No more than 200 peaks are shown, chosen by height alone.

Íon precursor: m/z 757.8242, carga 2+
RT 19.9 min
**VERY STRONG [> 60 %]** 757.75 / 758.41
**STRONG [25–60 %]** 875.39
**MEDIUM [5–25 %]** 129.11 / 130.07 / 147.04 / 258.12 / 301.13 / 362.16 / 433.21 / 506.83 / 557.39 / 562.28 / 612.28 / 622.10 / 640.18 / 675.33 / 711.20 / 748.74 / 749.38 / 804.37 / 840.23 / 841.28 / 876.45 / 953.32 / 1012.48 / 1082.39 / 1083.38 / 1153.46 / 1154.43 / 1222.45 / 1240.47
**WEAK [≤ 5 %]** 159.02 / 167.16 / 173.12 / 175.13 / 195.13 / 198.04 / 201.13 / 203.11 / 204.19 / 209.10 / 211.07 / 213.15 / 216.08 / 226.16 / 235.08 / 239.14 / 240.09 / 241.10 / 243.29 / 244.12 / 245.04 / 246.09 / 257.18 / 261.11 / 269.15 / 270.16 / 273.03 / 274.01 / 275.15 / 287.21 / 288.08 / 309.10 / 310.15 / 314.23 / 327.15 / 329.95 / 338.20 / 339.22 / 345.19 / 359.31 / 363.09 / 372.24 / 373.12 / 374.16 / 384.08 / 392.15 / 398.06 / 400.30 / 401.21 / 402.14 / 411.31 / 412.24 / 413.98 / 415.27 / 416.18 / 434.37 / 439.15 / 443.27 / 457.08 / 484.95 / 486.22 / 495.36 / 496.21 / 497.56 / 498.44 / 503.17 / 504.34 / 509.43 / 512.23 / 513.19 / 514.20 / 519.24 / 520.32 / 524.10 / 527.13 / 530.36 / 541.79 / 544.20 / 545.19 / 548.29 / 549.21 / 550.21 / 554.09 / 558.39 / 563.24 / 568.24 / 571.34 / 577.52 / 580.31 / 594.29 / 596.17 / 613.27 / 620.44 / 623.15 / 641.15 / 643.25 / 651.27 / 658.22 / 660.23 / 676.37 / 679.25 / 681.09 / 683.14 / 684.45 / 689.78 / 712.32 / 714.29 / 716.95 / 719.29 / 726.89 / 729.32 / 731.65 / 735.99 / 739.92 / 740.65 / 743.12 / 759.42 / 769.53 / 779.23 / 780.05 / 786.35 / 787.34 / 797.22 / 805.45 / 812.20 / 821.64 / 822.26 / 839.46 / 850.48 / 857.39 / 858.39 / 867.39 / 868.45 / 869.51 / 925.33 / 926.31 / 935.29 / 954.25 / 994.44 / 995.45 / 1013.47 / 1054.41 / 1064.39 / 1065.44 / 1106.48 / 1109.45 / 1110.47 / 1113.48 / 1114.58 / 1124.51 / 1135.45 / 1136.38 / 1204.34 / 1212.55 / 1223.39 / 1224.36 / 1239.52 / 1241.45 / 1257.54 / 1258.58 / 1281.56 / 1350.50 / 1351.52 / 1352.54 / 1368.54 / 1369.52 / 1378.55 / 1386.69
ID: C(+39.99)EETHAELEASQK (confidence 70%)
Labelled peaks: y1-H2O (129.11), y1 (147.04), y2-H2O (257.18), y2-NH3 (258.12), b2 (273.03), y2 (275.15), y3-NH3 (345.19), y3 (362.16), y3 isotope (363.09), a3 (374.16), b3-H2O (384.08), b3 (402.14), y4 (433.21), y4 isotope (434.37), b4 (503.17), b4 isotope (504.34), y9^2+ (506.83), y5-H2O (544.20), y5-NH3 (545.19), y10^2+ (557.39), y5 (562.28), y5 isotope (563.24), b5 (640.18), b5 isotope (641.15), y6 (675.33), y6 isotope (676.37), b6 (711.20), b6 isotope (712.32), precursor-H2O^2+ (748.74), y7-H2O (786.35), y7-NH3 (787.34), y7 (804.37), y7 isotope (805.45), b7-H2O (822.26), b7 (840.23), b7 isotope (841.28), y8-H2O (857.39), y8 (875.39), y8 isotope (876.45), b8-H2O (935.29), b8 (953.32), b8 isotope (954.25), y9-H2O (994.44), y9-NH3 (995.45), y9 (1012.48), y9 isotope (1013.47), b9-H2O (1064.39), b9-H2O isotope (1065.44), b9 (1082.39), b9 isotope (1083.38), y10 (1113.48), b10-H2O (1135.45), b10-H2O isotope (1136.38), b10 (1153.46), b10 isotope (1154.43), b11-H2O (1222.45), b11-H2O isotope (1223.39), b11 (1240.47), b11 isotope (1241.45), b12-H2O (1350.50), b12-NH3 (1351.52), b12-NH3 isotope (1352.54), b12 (1368.54)

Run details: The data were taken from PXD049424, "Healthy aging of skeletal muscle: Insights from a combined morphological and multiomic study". Species of origin: Homo sapiens. Sample conditions: material: skeletal muscle biopsy; clinical group: healthy (no neuromuscular disorder); extract: whole tissue protein lysate, tryptic digest. Protease for the digest: trypsin. Measured on Orbitrap Fusion Lumos (HCD). Low-resolution MS/MS; allow 0.5 m/z on fragment masses.